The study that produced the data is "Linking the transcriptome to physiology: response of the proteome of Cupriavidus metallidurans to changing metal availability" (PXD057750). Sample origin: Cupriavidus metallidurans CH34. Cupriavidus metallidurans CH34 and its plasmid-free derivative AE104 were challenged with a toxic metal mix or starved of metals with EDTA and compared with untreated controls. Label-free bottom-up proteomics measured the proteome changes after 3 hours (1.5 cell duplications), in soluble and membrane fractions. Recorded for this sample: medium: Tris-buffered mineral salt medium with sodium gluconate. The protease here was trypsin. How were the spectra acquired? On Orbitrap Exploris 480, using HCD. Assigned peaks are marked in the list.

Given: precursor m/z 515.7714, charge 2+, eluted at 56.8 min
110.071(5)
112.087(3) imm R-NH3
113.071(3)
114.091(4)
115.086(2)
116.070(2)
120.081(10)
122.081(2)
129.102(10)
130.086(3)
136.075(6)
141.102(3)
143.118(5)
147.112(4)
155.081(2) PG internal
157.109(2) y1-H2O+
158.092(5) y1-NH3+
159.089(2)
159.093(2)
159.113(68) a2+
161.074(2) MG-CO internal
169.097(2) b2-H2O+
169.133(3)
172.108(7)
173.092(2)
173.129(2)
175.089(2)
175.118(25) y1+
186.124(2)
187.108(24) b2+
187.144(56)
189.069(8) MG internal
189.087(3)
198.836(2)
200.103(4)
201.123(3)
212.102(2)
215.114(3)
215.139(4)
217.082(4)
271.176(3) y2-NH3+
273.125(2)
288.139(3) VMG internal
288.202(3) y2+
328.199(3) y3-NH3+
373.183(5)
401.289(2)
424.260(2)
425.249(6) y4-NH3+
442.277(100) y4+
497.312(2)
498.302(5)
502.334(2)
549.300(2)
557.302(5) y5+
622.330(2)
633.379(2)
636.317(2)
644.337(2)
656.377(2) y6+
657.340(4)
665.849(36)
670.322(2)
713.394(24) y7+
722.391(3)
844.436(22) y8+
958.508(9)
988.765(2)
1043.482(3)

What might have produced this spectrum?
SVMGVDPGIR, probability 99%

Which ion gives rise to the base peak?
mz=442.277; ion=y4+; description=the last 4 residues (PGIR), charge 1+

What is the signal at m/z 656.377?
m/z 656.377, ion y6+, the last 6 residues (VDPGIR), charge 1+.

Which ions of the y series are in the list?
y1, y2, y4, y5, y6, y7 and y8.

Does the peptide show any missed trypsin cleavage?
Count: 0.